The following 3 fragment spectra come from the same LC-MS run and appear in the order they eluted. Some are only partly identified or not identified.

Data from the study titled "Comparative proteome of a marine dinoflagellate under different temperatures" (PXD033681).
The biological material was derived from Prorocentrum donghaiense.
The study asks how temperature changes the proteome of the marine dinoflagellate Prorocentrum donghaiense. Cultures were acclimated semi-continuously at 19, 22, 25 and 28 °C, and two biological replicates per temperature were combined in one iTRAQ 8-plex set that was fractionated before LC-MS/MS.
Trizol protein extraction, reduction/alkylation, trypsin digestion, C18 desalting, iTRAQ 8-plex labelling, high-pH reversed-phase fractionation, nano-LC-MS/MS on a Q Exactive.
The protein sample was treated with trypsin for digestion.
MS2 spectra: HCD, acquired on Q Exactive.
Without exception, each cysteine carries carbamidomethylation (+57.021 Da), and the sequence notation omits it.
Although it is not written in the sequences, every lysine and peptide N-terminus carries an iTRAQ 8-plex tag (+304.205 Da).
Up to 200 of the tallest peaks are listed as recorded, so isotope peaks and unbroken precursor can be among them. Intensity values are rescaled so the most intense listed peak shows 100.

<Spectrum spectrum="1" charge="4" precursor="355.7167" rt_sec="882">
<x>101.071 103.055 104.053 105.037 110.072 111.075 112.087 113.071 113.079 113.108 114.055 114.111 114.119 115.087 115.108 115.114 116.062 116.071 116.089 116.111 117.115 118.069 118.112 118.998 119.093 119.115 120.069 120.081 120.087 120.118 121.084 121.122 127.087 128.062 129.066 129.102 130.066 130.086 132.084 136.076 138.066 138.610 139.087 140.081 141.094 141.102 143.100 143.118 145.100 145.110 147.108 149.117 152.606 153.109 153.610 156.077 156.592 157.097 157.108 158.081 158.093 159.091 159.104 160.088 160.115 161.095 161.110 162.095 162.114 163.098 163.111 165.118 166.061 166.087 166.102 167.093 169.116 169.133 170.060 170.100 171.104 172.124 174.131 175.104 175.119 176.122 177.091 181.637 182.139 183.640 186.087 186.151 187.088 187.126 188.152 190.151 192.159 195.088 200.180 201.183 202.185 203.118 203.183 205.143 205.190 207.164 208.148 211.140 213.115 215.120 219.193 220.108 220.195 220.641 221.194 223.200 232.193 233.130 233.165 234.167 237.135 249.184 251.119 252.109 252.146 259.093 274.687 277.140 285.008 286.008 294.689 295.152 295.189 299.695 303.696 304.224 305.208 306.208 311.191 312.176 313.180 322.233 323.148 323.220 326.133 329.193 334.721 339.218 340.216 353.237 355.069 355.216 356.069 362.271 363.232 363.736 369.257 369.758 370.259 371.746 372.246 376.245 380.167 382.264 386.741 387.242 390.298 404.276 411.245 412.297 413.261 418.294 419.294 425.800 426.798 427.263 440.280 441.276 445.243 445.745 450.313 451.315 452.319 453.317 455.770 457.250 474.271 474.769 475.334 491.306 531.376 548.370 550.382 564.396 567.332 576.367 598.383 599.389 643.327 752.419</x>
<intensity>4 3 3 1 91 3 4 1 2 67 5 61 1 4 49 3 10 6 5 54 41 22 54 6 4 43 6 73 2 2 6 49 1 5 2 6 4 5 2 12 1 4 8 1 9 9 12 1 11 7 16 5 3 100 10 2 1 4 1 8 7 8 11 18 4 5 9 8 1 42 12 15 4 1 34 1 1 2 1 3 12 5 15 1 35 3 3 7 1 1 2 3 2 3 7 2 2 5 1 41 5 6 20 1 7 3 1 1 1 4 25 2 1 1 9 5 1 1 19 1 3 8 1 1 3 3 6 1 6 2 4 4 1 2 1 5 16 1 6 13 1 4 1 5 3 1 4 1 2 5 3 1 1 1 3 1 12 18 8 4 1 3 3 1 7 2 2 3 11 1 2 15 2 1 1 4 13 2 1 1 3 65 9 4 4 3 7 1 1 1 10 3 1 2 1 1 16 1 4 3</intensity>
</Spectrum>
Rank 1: LLHGQGVVHR
Confidence in the match: strong, 95%
Precursor error: -2.5 ppm
Protein match: non-specific serine/threonine protein kinase (PCOR1329_LOCUS19976, A0ABN9RHP7)
Neutral mass: 1418.838 Da
Peak labels: immonium H at 110.07, reporter ion at 113.11, reporter ion at 114.11, reporter ion at 116.11, reporter ion at 118.11, reporter ion at 115.11, reporter ion at 121.12, reporter ion at 119.12, reporter ion at 117.12, y1 at 175.12, cleaved tag at 305.21, b1 at 418.29, y2 at 312.18, y3 at 411.25, b2 at 531.38, y1-NH3 at 158.09, immonium Q at 101.07, b6²⁺ at 455.77, immonium R-NH3 at 112.09, b5²⁺ at 427.26, b3²⁺ at 334.72, y2-NH3 at 295.15, y7 at 752.42, immonium H 13C at 111.08, reporter ion at 115.11, b4²⁺ at 363.23, y1 13C at 176.12, b1 13C at 419.29, a1 at 390.30, reporter ion at 120.12, reporter ion at 114.12, y2²⁺ at 156.59, y2 13C at 313.18, y8²⁺ at 445.24, y5 at 567.33, y8²⁺ 13C at 445.75, b4²⁺ 13C at 363.74, y1-H2O at 157.11

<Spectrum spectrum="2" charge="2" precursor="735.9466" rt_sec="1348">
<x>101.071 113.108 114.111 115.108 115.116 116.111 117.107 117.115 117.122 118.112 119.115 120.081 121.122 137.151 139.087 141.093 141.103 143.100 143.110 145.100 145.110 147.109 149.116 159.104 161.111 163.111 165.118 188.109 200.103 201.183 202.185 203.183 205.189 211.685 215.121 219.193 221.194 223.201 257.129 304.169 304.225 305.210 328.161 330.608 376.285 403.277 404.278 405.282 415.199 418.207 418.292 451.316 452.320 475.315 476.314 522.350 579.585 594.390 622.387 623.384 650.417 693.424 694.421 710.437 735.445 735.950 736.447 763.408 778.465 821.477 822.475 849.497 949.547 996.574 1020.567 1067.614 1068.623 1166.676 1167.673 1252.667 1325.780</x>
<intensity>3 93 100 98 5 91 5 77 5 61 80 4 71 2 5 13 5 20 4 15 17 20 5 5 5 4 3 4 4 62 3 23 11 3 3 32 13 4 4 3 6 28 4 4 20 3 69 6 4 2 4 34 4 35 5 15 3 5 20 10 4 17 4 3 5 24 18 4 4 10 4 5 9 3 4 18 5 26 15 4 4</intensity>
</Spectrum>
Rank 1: VAFAQAQK
Confidence in the match: very weak, 30%
Runners-up: AVFAQAQK (very weak, 25%); something unlisted (weak, 45%)
Neutral mass: 1469.879 Da
Peak labels for the leading candidate: reporter ion at 114.11, reporter ion at 115.11, reporter ion at 113.11, reporter ion at 116.11, reporter ion at 119.12, reporter ion at 117.12, reporter ion at 121.12, b1 at 404.28, reporter ion at 118.11, b2 at 475.32, y1 at 451.32, cleaved tag at 305.21, a1 at 376.29, b3 at 622.39, y7 at 1067.61, b4 at 693.42, b5 at 821.48, b1 13C at 405.28, y7 13C at 1068.62, a3 at 594.39, reporter ion at 115.12, reporter ion at 117.12, b2 13C at 476.31, reporter ion at 117.11, y5 at 849.50, y4 at 778.47, y1 13C at 452.32, int(QAQ) at 328.16, b4 13C at 694.42, b7 at 1020.57, y3 at 650.42, b5 13C at 822.48, y6 at 996.57, immonium Q at 101.07, int(AFAQ) at 418.21

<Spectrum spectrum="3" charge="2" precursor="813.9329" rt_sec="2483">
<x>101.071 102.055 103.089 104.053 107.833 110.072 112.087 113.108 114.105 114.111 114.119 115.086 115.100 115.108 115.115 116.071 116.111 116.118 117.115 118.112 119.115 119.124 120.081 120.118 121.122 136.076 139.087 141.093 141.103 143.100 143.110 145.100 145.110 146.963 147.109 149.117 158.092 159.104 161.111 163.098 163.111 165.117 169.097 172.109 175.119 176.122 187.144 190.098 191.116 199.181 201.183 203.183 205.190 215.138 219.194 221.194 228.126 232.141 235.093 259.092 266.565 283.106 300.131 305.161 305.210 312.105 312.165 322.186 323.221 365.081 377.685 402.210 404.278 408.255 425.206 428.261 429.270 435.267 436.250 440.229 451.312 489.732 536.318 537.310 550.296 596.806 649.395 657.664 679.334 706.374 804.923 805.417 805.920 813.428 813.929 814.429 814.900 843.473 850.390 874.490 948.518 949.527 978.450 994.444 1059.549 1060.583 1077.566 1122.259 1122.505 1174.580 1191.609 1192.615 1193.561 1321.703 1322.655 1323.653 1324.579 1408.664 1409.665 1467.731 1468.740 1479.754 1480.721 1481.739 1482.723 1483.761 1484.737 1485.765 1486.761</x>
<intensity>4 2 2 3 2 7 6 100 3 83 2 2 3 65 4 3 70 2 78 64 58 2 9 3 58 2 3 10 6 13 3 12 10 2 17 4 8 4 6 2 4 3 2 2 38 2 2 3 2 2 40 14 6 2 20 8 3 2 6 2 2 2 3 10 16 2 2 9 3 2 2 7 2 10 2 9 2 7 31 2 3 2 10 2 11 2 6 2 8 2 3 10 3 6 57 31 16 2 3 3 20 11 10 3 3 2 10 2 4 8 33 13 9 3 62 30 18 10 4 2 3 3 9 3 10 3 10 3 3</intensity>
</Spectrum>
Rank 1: MNEGNQITIFR
Confidence in the match: very strong, 98%
Precursor error: +0.6 ppm
Protein match: Eukaryotic translation initiation factor 2A (PCOR1329_LOCUS59805, A0ABN9VQ64)
Neutral mass: 1625.851 Da
Peak labels: reporter ion at 113.11, reporter ion at 114.11, reporter ion at 117.12, reporter ion at 116.11, reporter ion at 115.11, reporter ion at 118.11, reporter ion at 121.12, reporter ion at 119.12, p²⁺ at 813.93, y1 at 175.12, y10 at 1191.61, b1 at 436.25, p²⁺ 13C at 814.43, y8 at 948.52, cleaved tag at 305.21, y10 13C at 1192.62, b2 at 550.30, y8 13C at 949.53, y4 at 536.32, y9 at 1077.57, y2-NH3 at 305.16, b6 at 978.45, p-NH3²⁺ at 805.42, a1 at 408.26, y2 at 322.19, b3 at 679.33, y1-NH3 at 158.09, b8-H2O at 1174.58, y3 at 435.27, immonium R-NH3 at 112.09, y5 at 649.40, reporter ion at 115.12, immonium Q at 101.07, p-H2O²⁺ at 804.92, immonium M at 104.05, b5 at 850.39, y7-NH3 at 874.49, p-NH3²⁺ 13C at 805.92, reporter ion at 114.11, y9-H2O at 1059.55, reporter ion at 120.12, reporter ion at 116.12, reporter ion at 114.12, y1 13C at 176.12, immonium E at 102.06